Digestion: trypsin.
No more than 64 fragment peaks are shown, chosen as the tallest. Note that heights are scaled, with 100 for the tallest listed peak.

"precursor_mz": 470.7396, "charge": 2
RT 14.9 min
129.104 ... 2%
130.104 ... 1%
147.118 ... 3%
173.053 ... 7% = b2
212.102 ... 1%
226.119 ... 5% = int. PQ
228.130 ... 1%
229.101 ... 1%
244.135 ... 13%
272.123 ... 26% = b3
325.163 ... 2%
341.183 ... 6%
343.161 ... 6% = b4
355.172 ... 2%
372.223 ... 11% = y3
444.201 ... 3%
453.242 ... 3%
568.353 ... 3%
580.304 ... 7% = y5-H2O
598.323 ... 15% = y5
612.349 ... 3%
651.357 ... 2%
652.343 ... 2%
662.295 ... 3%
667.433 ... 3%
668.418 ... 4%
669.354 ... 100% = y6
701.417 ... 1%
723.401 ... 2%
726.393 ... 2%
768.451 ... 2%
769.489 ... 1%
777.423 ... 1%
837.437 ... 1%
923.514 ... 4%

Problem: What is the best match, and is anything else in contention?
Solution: DGVAEPPQK
Confidence in the match: very high
Also possible: none in contention

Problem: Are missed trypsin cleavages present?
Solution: None.